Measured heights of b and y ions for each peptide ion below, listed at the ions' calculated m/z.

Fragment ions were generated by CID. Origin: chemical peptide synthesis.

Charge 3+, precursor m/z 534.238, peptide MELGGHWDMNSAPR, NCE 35
670.8118 -- 100 y12++
735.3331 -- 25 y13++
614.2698 -- 24 y11++
261.0904 -- 14 b2
430.2408 -- 4 y4
544.2838 -- 4 y5
374.1744 -- 3 b3
586.2366 -- 3 b10++
629.7526 -- 3 b11++
463.6949 -- 2 b8++
343.2088 -- 2 y3
272.1717 -- 2 y2
585.7591 -- 2 y10++
675.3243 -- 1 y6
488.7189 -- 1 y8++
625.2762 -- 1 b6
431.1959 -- 1 b4
790.3512 -- 1 y7
926.3825 -- 1 b8
1057.4230 -- 1 b9
976.4305 -- 1 y8
557.2484 -- 1 y9++
406.1814 -- 1 b7++
272.6455 -- 1 y5++
488.2173 -- 1 b5
713.7975 -- 1 b13++
665.2712 -- 1 b12++
175.1190 -- 1 y1
811.3556 -- 1 b7
1171.4659 -- 1 b10
529.2151 -- 1 b9++
1340.6165 -- 1 y12

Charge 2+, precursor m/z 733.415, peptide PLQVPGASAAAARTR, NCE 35
1028.5596 -- 100 y11
339.2027 -- 71 b3
514.7834 -- 38 y11++
438.2711 -- 23 b4
628.3469 -- 15 y13++
684.8890 -- 13 y14++
564.3176 -- 11 y12++
716.4162 -- 10 y7
803.4482 -- 10 y8
1127.6279 -- 8 y12
1291.7117 -- 7 b14
645.3791 -- 6 y6
276.1666 -- 6 y2
1190.6641 -- 5 b13
931.5068 -- 5 y10
646.3595 -- 5 b14++
874.4854 -- 4 y9
574.3420 -- 4 y5
663.3824 -- 3 b7
211.1441 -- 3 b2
503.3049 -- 2 y4
432.2677 -- 2 y3
535.3239 -- 2 b5
1255.6865 -- 2 y13
592.3453 -- 2 b6
963.5258 -- 1 b11
750.4145 -- 1 b8
821.4516 -- 1 b9
1034.5629 -- 1 b12
892.4887 -- 1 b10
466.2570 -- 1 y10++
402.2278 -- 1 y8++
1368.7706 -- 1 y14

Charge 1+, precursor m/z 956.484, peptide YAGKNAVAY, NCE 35
704.3726 -- 100 b7
775.4097 -- 85 b8
605.3042 -- 21 b6
722.3832 -- 17 y7
534.2671 -- 9 b5
793.4203 -- 6 y8
420.2242 -- 6 b4
665.3617 -- 3 y6
352.1867 -- 1 y3

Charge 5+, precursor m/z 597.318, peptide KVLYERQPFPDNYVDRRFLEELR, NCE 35
373.5525 -- 100 y8+++
687.3643 -- 26 b11++
288.2030 -- 25 y2
932.9650 -- 18 b15++
607.9796 -- 11 y14+++
726.3799 -- 9 b17+++
559.8251 -- 8 y8++
689.3533 -- 7 y16+++
911.4658 -- 7 y14++
657.0024 -- 5 y15+++
581.3244 -- 5 b9++
417.2456 -- 4 y3
881.4418 -- 4 y20+++
875.4516 -- 4 b14++
806.4407 -- 4 y6
732.0395 -- 3 y17+++
744.3857 -- 3 b12++
575.6287 -- 3 y13+++
1033.5264 -- 3 y16++
504.3181 -- 3 b4
459.2638 -- 3 b7++
659.3723 -- 2 y5
546.2882 -- 2 y4
395.2345 -- 2 b6++
789.4617 -- 2 b6
481.7745 -- 2 y7++
633.3607 -- 2 b5
228.1707 -- 2 b2
917.5203 -- 2 b7
617.3386 -- 2 y9++
862.9394 -- 2 y13++
499.2720 -- 2 y11+++
784.0732 -- 1 y18+++
805.4259 -- 1 y12++
666.8727 -- 1 y10++
748.4044 -- 1 y11++
341.2547 -- 1 b3
496.5929 -- 1 b12+++
175.1190 -- 1 y1
775.4026 -- 1 b18+++
411.8948 -- 1 y9+++
403.7240 -- 1 y6++
899.1257 -- 1 b21+++
550.9473 -- 1 b13+++
1161.6415 -- 1 b9
622.3124 -- 1 b15+++
306.5116 -- 1 b7+++
458.5786 -- 1 b11+++
330.1898 -- 1 y5++
936.8204 -- 1 b22+++
387.8853 -- 1 b9+++
1233.6698 -- 1 y9
674.3462 -- 1 b16+++
1162.6003 -- 1 b18++
952.1594 -- 1 y22+++
209.1264 -- 1 y3++
317.1840 -- 1 b5++
984.9999 -- 1 y15++
1118.6429 -- 1 y8
962.5418 -- 1 y7
1089.0662 -- 1 b17++
321.5188 -- 1 y7+++
420.2363 -- 1 b10+++
1258.6942 -- 1 b10
1373.7212 -- 1 b11
1014.5731 -- 1 b8
1175.6062 -- 1 y18++
1749.8959 -- 1 b14
1240.1274 -- 1 y19++
1097.5557 -- 1 y17++